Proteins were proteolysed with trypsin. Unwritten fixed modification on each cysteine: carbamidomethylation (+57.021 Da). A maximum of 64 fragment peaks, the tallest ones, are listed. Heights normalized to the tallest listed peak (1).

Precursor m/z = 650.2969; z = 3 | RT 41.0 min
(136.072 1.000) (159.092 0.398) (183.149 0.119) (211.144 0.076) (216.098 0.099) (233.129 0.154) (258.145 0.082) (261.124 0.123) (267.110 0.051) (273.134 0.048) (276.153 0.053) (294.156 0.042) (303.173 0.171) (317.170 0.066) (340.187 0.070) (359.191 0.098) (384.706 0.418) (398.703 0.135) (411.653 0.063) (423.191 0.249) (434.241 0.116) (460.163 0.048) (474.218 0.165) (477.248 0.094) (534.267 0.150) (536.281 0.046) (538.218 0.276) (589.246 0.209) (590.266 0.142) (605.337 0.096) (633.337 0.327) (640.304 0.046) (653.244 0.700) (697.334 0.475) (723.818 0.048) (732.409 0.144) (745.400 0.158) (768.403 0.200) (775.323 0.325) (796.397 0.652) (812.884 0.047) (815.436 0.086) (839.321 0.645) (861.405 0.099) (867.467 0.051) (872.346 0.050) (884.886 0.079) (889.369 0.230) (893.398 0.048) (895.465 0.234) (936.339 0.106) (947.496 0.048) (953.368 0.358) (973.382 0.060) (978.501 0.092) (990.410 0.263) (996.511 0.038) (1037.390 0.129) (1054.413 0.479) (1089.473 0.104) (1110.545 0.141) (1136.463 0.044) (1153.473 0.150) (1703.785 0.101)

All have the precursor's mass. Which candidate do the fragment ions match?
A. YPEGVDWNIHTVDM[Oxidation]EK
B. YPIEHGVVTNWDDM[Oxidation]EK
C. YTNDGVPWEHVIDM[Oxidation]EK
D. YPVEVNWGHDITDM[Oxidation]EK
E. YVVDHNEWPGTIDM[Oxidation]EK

YPIEHGVVTNWDDM[Oxidation]EK, labeled B. Matching the b and y ions to the spectrum gives 5 for A, 18 for B, 4 for C, 5 for D and 4 for E.

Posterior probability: 99%
Fragment matches: 159.092 (W immonium), 183.149 (internal-PI-CO), 211.144 (internal-PI), 216.098 (internal-TN), 233.129 (a2), 258.145 (y2-H2O), 261.124 (b2), 267.110 (internal-EH), 276.153 (y2), 294.156 (internal-HGV), 340.187 (internal-PIE), 359.191 (y3-CH4SO), 398.703 (b7++), 411.653 (y6-NH3++), 423.191 (y3), 474.218 (y4-CH4SO), 477.248 (internal-PIEH), 534.267 (internal-PIEHG), 538.218 (y4), 589.246 (y5-CH4SO), 633.337 (internal-PIEHGV), 640.304 (b5), 653.244 (y5), 697.334 (b6), 723.818 (y12++), 768.403 (a7), 775.323 (y6-CH4SO), 796.397 (b7), 839.321 (y6), 861.405 (y15-CH4SO++), 867.467 (a8), 884.886 (y15-NH3++), 889.369 (y7-CH4SO), 893.398 (y15++), 895.465 (b8), 936.339 (y7-NH3), 953.368 (y7), 978.501 (b9-H2O), 990.410 (y8-CH4SO), 996.511 (b9), 1037.390 (y8-NH3), 1054.413 (y8), 1110.545 (b10), 1136.463 (y9-NH3), 1153.473 (y9)